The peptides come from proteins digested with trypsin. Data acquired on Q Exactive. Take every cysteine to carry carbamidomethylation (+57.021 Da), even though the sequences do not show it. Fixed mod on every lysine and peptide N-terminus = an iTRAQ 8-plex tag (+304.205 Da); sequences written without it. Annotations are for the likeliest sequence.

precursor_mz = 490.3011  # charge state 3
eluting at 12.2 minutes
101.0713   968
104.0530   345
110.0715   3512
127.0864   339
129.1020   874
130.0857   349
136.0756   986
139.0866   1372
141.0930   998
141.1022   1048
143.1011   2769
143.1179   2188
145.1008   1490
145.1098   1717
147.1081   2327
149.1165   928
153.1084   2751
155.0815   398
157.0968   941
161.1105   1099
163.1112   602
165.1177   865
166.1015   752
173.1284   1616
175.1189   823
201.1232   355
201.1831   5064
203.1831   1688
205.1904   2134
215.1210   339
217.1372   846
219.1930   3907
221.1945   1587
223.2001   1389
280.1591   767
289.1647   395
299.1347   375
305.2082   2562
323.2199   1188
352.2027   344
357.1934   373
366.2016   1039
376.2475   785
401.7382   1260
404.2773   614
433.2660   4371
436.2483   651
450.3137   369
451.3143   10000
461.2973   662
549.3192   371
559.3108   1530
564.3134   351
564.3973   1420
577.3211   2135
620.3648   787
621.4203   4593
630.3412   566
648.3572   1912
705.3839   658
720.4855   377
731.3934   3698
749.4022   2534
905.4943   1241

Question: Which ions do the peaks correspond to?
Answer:
- y1, 451.3143
- y2, 564.3973
- y3, 621.4203
- y4, 720.4855
- b1, 433.2660
- b3, 577.3211
- b4, 648.3572
- b5, 749.4022
- b7, 905.4943
- b3-18, 559.3108
- b4-18, 630.3412
- b5-18, 731.3934
- a3, 549.3192
- a4, 620.3648
- immonium Q, 101.0713
- intact tag, 305.2082

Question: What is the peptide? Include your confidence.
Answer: QGSATVGLK
Conf.: almost certain, 99%

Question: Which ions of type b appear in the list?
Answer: b1, b3, b4, b5 and b7.